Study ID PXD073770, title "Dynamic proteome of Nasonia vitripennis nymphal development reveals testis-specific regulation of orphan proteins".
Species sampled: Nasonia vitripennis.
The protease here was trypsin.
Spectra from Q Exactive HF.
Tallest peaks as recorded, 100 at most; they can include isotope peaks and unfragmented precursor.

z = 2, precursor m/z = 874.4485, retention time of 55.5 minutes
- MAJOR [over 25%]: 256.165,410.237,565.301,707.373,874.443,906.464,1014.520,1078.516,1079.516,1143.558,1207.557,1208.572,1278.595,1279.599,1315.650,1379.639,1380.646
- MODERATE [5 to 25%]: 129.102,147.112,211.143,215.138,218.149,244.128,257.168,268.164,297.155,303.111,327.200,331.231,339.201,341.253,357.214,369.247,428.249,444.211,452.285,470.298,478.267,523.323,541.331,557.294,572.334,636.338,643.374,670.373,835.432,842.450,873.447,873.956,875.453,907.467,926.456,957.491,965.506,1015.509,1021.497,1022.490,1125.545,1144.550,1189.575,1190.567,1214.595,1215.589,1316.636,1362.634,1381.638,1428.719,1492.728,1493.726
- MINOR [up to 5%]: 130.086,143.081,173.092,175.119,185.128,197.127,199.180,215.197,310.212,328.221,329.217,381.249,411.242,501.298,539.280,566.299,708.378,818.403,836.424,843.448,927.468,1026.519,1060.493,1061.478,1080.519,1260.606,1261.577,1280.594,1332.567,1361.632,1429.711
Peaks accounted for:
- y1-H2O, 129.102
- y1-NH3, 130.086
- b2, 143.081
- y1, 147.112
- internal TA, 173.092
- internal AI, 185.128
- internal IT-H2O, 197.127
- internal IT, 215.138
- y2, 218.149
- b3, 256.165
- b3 isotope, 257.168
- internal IIT-H2O, 310.212
- internal IIT, 328.221
- y3, 331.231
- a4, 341.253
- b4, 369.247
- b5-H2O, 452.285
- b5, 470.298
- y4, 478.267
- y5-CH4SO, 501.298
- b6-H2O, 523.323
- b6, 541.331
- y5, 565.301
- y5 isotope, 566.299
- y6-CH4SO, 572.334
- y6, 636.338
- y7-CH4SO, 643.374
- b7, 670.373
- y7, 707.373
- y7 isotope, 708.378
- y8-NH3, 818.403
- y8, 835.432
- precursor-CH4SO^2+, 842.450
- precursor^2+, 874.443
- y9, 906.464
- y9 isotope, 907.467
- y10-CH4SO, 957.491
- y11-CH4SO, 1014.520
- y10, 1021.497
- y11-H2O, 1060.493
- y11-NH3, 1061.478
- y11, 1078.516
- y11 isotope, 1079.516
- y11 2nd isotope, 1080.519
- y12-CH4SO, 1143.558
- y12, 1207.557
- y13-CH4SO, 1214.595
- y13-CH4SO isotope, 1215.589
- y13-NH3, 1261.577
- y13, 1278.595
- y13 isotope, 1279.599
- y13 2nd isotope, 1280.594
- y14-CH4SO, 1315.650
- y14-H2O, 1361.632
- y14, 1379.639
- y14 isotope, 1380.646
- y14 2nd isotope, 1381.638
- y15-CH4SO, 1428.719
- y15-CH4SO isotope, 1429.711
- y15, 1492.728
- y15 isotope, 1493.726
Best hit: AAIITAEGDAQAASM[+15.9949]LAK
Estimated confidence: 99%
Formula: C73H126N20O27S
Mass error: +0.1 ppm
Bonds covered: 16 of 17
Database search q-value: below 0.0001
Protein's organism: Nasonia vitripennis
Precursor neutral mass: 1746.882 Da